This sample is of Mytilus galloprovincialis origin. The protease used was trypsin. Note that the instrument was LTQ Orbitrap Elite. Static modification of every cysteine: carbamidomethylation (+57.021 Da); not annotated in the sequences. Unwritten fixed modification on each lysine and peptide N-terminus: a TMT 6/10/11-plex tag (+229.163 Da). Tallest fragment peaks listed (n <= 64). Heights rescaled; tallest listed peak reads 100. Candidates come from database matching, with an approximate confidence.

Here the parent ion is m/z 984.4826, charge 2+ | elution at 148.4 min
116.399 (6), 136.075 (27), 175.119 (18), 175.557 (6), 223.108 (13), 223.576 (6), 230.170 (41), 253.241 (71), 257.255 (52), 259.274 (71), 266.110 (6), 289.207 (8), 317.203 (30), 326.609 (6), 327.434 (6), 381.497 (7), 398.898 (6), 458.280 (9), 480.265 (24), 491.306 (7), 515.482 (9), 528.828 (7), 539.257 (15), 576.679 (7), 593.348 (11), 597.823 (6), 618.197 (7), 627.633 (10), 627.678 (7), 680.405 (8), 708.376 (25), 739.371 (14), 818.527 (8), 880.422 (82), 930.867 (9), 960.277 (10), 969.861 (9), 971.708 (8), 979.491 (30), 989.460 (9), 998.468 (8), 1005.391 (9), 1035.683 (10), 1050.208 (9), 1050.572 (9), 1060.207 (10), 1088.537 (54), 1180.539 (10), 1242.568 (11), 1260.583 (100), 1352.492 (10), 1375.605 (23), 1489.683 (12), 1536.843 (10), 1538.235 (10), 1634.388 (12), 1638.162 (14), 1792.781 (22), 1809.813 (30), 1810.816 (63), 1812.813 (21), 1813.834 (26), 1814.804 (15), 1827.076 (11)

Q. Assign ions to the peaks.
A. 136.075 (Y immonium) | 175.119 (y1) | 230.170 (tag ion) | 289.207 (a1) | 317.203 (b1) | 480.265 (b2) | 539.257 (y4) | 593.348 (b3) | 708.376 (b4) | 739.371 (y6) | 880.422 (b6) | 979.491 (b7) | 989.460 (y8) | 1088.537 (y9) | 1242.568 (y11-H2O) | 1260.583 (y11) | 1375.605 (y12)

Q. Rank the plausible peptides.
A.
1. SYLDGDVYSSLNSYR - very strong, 99%

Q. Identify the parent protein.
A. Mitochondria-eating protein (MGAL_10B062351, A0A8B6E8G2), residues 283 to 297.

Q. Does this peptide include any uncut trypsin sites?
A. There are none.

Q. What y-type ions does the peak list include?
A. y1, y4, y6, y8, y9, y11 and y12.